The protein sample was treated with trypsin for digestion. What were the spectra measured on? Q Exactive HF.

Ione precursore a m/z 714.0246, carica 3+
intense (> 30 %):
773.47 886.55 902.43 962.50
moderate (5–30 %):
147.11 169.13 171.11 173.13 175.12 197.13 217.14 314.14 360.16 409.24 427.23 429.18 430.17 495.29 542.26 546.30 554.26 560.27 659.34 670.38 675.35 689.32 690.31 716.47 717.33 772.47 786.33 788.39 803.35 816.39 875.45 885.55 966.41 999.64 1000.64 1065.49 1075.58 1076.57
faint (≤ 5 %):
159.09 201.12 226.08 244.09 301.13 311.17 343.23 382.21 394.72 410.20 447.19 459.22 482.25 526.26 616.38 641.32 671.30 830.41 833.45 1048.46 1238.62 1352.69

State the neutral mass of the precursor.
(m/z − 1.00728) × 3 = 2139.052 Da.

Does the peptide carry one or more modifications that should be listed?
No reportable modification.

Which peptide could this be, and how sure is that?
VPFDSLENYISSIEHYVK, near certain

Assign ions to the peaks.
147.11: y1, 409.24: y3, 546.30: y4, 675.35: y5, 394.72: y6^2+, 875.45: y7, 962.50: y8, 1075.58: y9, 1352.69: y11, 197.13: b2, 459.22: b4, 659.34: b6, 902.43: b8, 1065.49: b9, 641.32: b6-18, 1048.46: b9-17, 169.13: a2, 173.13: SL-28 internal, 201.12: SL internal, 226.08: EN-18 internal, 244.09: EN internal, 301.13: HY internal, 360.16: PFD internal, 430.17: EHY internal, 447.19: PFDS internal, 560.27: PFDSL internal
Probably co-isolated: LGANAILGVSIAVAR (2+), giving 171.11: b2, 175.12: y1, 427.23: b5, 616.38: y6, 772.47: y8, 885.55: y9